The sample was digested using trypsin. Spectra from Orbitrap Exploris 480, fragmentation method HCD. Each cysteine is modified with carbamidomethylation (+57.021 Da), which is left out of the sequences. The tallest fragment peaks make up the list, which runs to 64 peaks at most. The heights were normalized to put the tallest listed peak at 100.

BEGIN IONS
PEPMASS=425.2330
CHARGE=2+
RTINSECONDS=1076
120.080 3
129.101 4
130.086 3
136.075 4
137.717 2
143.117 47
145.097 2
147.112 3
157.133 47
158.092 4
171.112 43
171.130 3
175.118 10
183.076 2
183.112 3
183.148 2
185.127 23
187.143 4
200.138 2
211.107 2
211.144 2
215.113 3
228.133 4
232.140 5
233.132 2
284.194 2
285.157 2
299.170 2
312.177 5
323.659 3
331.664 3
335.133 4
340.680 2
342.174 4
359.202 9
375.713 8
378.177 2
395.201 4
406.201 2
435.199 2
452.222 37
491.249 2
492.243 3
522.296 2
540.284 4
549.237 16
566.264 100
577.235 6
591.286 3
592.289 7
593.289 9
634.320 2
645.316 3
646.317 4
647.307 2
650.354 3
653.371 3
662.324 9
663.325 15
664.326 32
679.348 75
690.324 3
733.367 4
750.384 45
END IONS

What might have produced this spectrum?
VAINGYGR
Match confidence: probable, 85%
Other candidates: VALNGYGR, outside chance, 15%

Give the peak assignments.
175.118 = y1 | 232.140 = y2 | 395.201 = y3 | 452.222 = y4 | 566.264 = y5 | 679.348 = y6 | 750.384 = y7 | 171.112 = b2 | 284.194 = b3 | 158.092 = y1-NH3 | 215.113 = y2-NH3 | 378.177 = y3-NH3 | 435.199 = y4-NH3 | 549.237 = y5-NH3 | 662.324 = y6-NH3 | 331.664 = y6-NH3(2+) | 143.117 = a2 | 157.133 = int. AI-CO | 185.127 = int. AI | 200.138 = int. IN-CO | 228.133 = int. IN | 299.170 = int. AIN | 335.133 = int. NGY | 136.075 = imm Y